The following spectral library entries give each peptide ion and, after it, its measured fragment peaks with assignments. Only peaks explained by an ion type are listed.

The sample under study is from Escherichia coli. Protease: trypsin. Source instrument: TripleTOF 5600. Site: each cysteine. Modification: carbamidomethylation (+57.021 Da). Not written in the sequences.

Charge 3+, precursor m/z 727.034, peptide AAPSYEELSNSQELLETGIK
1117.609=0.365 (y10)
1030.599=0.271 (y9)
1013.570=0.287 (y9-NH3)
902.521=0.647 (y8)
861.406=0.240 (b8)
773.469=0.457 (y7)
748.327=0.198 (b7)
660.398=1.000 (y6)
619.282=0.171 (b6)
547.309=0.531 (y5)
422.155=0.171 (internal YEE)
418.271=0.632 (y4)
317.218=0.307 (y3)
289.114=0.163 (internal SNS)
136.073=0.229 (immonium Y)
Estimated confidence: almost certain

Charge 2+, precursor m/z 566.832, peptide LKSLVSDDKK
1019.586=0.120 (y9)
986.561=0.073 (b9)
891.476=1.000 (y8)
873.465=0.166 (y8-H2O)
858.468=0.293 (b8)
840.468=0.074 (b8-H2O)
804.458=0.183 (y7)
743.415=0.147 (b7)
592.295=0.147 (y5)
557.819=0.220 (precursor-H2O^2)
501.772=0.073 (y9-NH3^2)
442.296=0.147 (b4)
390.240=0.073 (y3)
275.215=0.183 (y2)
242.184=0.183 (b2)
Estimated confidence: almost certain